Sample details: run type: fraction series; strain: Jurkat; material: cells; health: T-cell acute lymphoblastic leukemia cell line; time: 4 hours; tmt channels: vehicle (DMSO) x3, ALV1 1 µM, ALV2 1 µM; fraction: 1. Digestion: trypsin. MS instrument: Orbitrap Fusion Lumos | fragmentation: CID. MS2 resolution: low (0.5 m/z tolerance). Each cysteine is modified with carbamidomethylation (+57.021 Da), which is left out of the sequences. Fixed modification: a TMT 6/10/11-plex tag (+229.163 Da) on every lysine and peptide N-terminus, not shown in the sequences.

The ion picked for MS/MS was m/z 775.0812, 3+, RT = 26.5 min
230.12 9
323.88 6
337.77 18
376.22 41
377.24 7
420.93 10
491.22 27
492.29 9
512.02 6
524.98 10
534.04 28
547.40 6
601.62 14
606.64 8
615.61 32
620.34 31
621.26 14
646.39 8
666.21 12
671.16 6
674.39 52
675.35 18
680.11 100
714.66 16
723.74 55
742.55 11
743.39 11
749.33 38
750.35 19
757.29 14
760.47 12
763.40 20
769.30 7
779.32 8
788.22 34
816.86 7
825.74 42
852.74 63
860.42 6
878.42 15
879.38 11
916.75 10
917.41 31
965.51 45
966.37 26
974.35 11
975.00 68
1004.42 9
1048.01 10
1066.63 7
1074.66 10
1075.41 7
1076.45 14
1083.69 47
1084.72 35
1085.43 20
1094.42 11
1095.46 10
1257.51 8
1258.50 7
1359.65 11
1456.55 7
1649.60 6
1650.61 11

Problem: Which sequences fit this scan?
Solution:
1. SKPPPTYESEEEDK: confident

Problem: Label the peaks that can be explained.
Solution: 337.77 = b2^2; 376.22 = y1; 377.24 = y1 iso1; 491.22 = y2; 492.29 = y2 iso1; 534.04 = b6^2; 615.61 = b7^2; 620.34 = y3; 621.26 = y3 iso1; 646.39 = a2; 674.39 = b2; 675.35 = b2 iso1; 680.11 = b8^2 or y9^2; 723.74 = b9^2; 749.33 = y4; 750.35 = y4 iso1; 769.30 = p-H2O^3; 779.32 = b10-NH3^2 or b10-H2O^2; 788.22 = b10^2; 825.74 = y12^2; 852.74 = b11^2; 860.42 = y5-H2O; 878.42 = y5; 917.41 = b12^2; 965.51 = y6 or b5; 974.35 = b13^2; 1004.42 = y13^2; 1066.63 = b6; 1076.45 = y7-H2O; 1094.42 = y7; 1095.46 = y7 iso1; 1257.51 = y8; 1258.50 = y8 iso1; 1649.60 = y12

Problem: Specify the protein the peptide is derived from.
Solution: Bromodomain-containing protein 4 (BRD4, O60885), residues 593 to 606.

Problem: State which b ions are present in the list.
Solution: b2, b6, b7, b9, b10, b11, b12 and b13.

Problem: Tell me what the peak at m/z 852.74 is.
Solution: That peak, m/z 852.74, is b11^2: the first 11 residues (SKPPPTYESEE), charge 2+.